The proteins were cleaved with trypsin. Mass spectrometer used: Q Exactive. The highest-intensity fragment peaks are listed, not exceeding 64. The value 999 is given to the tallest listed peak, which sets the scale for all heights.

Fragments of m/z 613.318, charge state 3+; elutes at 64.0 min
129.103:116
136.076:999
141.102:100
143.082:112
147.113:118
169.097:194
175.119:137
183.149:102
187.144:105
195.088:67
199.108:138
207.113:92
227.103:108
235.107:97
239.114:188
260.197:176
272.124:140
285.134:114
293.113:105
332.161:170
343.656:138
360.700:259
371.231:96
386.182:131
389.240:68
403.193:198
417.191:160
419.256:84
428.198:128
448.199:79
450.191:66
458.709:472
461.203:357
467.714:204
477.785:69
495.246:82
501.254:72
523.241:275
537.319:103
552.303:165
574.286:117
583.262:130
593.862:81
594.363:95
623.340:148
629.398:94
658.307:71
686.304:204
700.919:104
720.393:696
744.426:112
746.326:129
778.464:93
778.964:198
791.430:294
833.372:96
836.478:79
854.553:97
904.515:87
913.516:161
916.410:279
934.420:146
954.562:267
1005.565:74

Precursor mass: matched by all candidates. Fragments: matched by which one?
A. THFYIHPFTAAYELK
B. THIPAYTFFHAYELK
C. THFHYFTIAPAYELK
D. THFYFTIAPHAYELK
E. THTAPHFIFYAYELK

Option C.

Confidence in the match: 90%
Labelled peaks:
  136.08 imm Y
  720.39 y6
  458.71 b7-H2O 2+
  461.20 internal PAYE
  791.43 y7
  916.41 b7-H2O
  523.24 b4
  360.70 y6 2+
  686.30 b5
  467.71 b7 2+
  169.10 internal AP
  239.11 b2
  260.20 y2
  332.16 internal PAY
  552.30 y4
  417.19 b6 2+
  623.34 y5
  934.42 b7
  343.66 b5 2+
  386.18 b3
  147.11 y1
  574.29 internal PAYEL
  129.10 y1-H2O
  285.13 internal HF
  293.11 internal YE
  141.10 internal AP-CO
  235.11 internal AY
  371.23 y3-H2O
  833.37 b6
  207.11 internal AY-CO
  904.52 y8
  495.25 a4
  448.20 internal FHY
  1005.57 y9
  658.31 a5
  389.24 y3